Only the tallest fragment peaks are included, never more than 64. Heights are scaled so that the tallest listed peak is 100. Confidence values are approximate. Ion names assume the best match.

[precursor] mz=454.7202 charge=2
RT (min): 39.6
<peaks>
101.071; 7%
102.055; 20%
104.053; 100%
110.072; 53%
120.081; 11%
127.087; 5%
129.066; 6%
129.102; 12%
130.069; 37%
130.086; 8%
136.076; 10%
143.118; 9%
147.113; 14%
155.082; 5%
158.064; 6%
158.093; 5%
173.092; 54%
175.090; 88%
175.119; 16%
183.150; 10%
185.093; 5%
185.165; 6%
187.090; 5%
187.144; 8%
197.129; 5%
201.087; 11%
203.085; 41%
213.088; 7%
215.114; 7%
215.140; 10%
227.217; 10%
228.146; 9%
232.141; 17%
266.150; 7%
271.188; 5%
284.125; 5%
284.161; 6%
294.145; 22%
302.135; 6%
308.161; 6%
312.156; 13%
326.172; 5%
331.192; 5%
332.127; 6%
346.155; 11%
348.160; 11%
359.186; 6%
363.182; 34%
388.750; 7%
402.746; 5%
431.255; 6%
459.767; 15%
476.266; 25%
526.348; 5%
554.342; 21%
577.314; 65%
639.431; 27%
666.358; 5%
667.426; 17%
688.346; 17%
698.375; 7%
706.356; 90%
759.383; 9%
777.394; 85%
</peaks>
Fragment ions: 175.119 (y1 +R), 232.141 (y2 +G), 363.182 (y3 +M), 476.266 (y4 +I), 577.314 (y5 +T), 706.356 (y6 +E), 777.394 (y7 +A), 203.085 (b2 +MA), 332.127 (b3 +E), 158.093 (y1-NH3), 215.114 (y2-NH3), 346.155 (y3-NH3), 688.346 (y6-H2O), 759.383 (y7-H2O), 175.090 (a2), 173.092 (int. AE-CO), 187.144 (int. TI-CO), 197.129 (int. TI-H2O), 201.087 (int. AE), 215.140 (int. TI), 284.125 (int. AET-H2O), 302.135 (int. AET), 102.055 (E immonium), 104.053 (M immonium)
Likeliest peptide: MAETIMGR 99%
Source protein: Speckle targeted PIP5K1A-regulated poly(A) polymerase (tut1, Q4KMD7)
Neutral mass: 907.426 Da
Stretches of unproven order: none

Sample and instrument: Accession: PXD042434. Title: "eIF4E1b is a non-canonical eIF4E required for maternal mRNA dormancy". Biological source: Danio rerio. Cleaved with trypsin. Ion dissociation was performed by HCD.